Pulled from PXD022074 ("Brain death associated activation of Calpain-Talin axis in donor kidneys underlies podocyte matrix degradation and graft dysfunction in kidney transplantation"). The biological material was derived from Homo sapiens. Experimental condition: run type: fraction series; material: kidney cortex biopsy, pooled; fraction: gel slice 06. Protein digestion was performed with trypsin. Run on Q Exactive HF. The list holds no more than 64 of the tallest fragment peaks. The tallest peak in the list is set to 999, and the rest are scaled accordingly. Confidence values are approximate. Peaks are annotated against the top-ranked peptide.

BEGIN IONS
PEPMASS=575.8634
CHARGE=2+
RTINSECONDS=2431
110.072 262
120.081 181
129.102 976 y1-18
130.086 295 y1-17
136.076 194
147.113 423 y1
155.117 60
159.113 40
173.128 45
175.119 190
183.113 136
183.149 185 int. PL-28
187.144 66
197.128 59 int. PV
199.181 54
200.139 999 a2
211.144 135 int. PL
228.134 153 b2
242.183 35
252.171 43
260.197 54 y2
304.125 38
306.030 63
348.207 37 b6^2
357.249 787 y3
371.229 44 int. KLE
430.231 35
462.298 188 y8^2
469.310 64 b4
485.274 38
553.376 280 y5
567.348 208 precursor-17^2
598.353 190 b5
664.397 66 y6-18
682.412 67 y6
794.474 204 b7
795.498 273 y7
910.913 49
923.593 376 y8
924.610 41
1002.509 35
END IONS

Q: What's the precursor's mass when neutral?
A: 1149.712 Da, found by subtracting 1.00728 from the m/z and multiplying the difference by 2.

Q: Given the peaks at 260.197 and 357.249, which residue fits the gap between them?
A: Measured gap 97.052 versus residue mass 97.053: a match to proline (P).

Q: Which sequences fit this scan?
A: {"NIKLEPVPLK": "very strong"}

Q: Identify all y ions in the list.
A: y1, y2, y3, y5, y6, y7 and y8.

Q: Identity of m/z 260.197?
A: You are looking at y2 at m/z 260.197, which corresponds to the last 2 residues (LK), charge 1+.